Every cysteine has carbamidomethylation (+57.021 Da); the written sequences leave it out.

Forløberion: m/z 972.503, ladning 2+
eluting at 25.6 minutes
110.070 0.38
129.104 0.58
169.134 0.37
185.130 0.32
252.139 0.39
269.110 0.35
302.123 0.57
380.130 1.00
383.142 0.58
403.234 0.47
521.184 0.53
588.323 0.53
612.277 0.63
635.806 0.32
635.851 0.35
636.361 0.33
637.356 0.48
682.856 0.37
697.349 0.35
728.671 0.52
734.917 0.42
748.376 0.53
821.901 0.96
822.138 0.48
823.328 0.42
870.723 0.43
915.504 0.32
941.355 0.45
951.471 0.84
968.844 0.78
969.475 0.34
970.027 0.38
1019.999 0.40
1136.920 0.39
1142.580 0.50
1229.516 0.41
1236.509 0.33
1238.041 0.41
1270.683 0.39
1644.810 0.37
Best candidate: TCDVVVKLPDMILYQK + a sodium ion in place of a proton (+21.982 Da) (site open)
Probability correct: 35%
Other contenders: n/a
Observed mass: 1942.991 Da
Labelled peaks: y1-H2O at 129.104 | y10++ at 635.851 | b12++ at 697.349 | y12++ at 734.917 | b8 at 915.504 | y9 at 1142.580 | y10 at 1270.683

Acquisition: Protein digestion was performed with trypsin. Spectra were acquired by CID fragmentation.